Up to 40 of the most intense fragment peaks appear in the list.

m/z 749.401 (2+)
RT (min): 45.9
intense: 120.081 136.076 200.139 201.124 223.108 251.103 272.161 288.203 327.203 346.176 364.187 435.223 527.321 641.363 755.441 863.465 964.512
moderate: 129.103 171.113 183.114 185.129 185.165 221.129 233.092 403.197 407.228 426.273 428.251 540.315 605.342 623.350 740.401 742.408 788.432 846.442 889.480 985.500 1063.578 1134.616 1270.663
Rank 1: YSIAVTPTKVNTFG, high
Mods: none | Chemical formula: C69H108N16O21 | Calculated mass: 1496.7875 Da | Bonds covered: 6 of 13 | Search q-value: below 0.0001 | Protein match: Pyridoxamine 5'-phosphate oxidase N-terminal domain-containing protein (FRAAL4255, Q0RHX6) | Observed mass: 1496.787 Da | Residues whose order the peaks leave open: Y1-S2, P7-T12, F13-G14
Ion assignments: imm(F) (120.08), imm(Y) (136.08), internal-AV (171.11), internal-SI-H2O (183.11), internal-IA (185.13), internal-SI (201.12), y2 (223.11), b2-H2O (233.09), b2 (251.10), internal-SIA (272.16), internal-PTK (327.20), b3-H2O (346.18), b3 (364.19), a4 (407.23), internal-PTKV (426.27), internal-TPTK (428.25), b4 (435.22), internal-PTKVN (540.32), internal-PTKVNT (641.36), precursor-H2O^2+ (740.40), y8-NH3 (846.44), y8 (863.47), y9 (964.51), y10 (1063.58), y11 (1134.62)

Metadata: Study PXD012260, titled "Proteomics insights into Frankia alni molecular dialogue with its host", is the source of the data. The origin of the sample is Frankia alni ACN14a. Sample details: strain: ACN14a. Cleaved with trypsin. Instrument used: Q Exactive.